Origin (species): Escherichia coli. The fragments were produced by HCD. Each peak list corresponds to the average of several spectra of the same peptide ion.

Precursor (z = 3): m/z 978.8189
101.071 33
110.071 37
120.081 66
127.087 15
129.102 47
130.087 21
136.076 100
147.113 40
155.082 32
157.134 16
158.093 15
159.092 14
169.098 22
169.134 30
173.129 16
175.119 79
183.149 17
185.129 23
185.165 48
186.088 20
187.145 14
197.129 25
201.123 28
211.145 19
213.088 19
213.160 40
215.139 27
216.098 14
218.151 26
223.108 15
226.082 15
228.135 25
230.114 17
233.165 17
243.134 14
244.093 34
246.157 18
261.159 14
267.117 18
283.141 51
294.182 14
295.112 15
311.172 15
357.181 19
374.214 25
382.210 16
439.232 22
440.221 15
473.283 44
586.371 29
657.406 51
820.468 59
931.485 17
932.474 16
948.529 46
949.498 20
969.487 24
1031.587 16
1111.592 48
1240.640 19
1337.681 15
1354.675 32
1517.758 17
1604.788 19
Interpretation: GPLTFAQSFPANVSYNEYQYAIVQAR
Confidence in the match: high
Modifications: none | Taxon: Escherichia coli | Residues the ladder does not order: G1-P2, L3-V13
Assignments:
101.071 33 (immonium Q)
110.071 37 (none)
120.081 66 (immonium F)
127.087 15 (a2)
129.102 47 (none)
130.087 21 (none)
136.076 100 (immonium Y)
147.113 40 (none)
155.082 32 (b2)
157.134 16 (AI-CO internal)
158.093 15 (y1-NH3)
159.092 14 (none)
169.098 22 (PA internal)
169.134 30 (none)
173.129 16 (none)
175.119 79 (y1)
183.149 17 (PL-CO internal)
185.129 23 (AI internal)
185.165 48 (IV-CO internal)
186.088 20 (AN internal)
187.145 14 (LT-CO internal)
197.129 25 (LT-H2O internal)
201.123 28 (none)
211.145 19 (PL internal)
213.088 19 (none)
213.160 40 (IV internal)
215.139 27 (LT internal)
216.098 14 (QS internal)
218.151 26 (none)
223.108 15 (none)
226.082 15 (NE-H2O internal)
228.135 25 (VQ internal)
230.114 17 (none)
233.165 17 (none)
243.134 14 (none)
244.093 34 (NE internal)
246.157 18 (y2)
261.159 14 (none)
267.117 18 (none)
283.141 51 (PAN internal)
294.182 14 (none)
295.112 15 (none)
311.172 15 (none)
357.181 19 (none)
374.214 25 (y3)
382.210 16 (PANV internal)
439.232 22 (none)
440.221 15 (none)
473.283 44 (y4)
586.371 29 (y5)
657.406 51 (y6)
820.468 59 (y7)
931.485 17 (none)
932.474 16 (none)
948.529 46 (y8)
949.498 20 (none)
969.487 24 (none)
1031.587 16 (none)
1111.592 48 (y9)
1240.640 19 (y10)
1337.681 15 (none)
1354.675 32 (y11)
1517.758 17 (y12)
1604.788 19 (y13)